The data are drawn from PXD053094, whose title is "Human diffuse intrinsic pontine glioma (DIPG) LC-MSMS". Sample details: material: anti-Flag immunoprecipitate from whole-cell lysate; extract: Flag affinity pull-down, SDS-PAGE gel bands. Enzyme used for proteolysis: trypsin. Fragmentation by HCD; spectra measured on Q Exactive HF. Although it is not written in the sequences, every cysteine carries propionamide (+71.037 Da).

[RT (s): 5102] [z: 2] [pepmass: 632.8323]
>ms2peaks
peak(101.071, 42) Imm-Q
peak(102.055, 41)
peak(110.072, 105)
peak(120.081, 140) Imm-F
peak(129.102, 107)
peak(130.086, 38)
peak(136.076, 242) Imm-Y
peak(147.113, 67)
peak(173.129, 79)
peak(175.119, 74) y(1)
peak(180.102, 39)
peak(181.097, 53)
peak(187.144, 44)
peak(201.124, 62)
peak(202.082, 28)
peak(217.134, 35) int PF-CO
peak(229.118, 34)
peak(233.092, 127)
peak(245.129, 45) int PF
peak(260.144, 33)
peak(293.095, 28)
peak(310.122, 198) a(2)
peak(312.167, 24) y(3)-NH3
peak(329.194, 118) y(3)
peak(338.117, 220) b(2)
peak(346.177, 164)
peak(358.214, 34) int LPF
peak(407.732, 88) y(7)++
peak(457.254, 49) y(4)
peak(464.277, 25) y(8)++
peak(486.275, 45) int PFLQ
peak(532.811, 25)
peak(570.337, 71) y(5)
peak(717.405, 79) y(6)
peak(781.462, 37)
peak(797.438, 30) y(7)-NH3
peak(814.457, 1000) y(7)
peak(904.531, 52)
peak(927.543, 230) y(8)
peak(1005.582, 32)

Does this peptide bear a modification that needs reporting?
None to report.

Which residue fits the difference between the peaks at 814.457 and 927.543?
Subtraction gives 113.086, which matches the residue mass of leucine or isoleucine (L/I) (113.084).

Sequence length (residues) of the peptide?
Residue count: 10.

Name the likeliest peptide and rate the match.
YCLPFLQPGR - high

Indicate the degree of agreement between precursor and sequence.
Using the theoretical m/z of 632.8290, one obtains an error of +5.2 ppm.

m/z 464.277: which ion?
Identity of m/z 464.277: y(8)++ - the last 8 residues (LPFLQPGR), charge 2+.

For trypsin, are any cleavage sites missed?
No missed cleavages.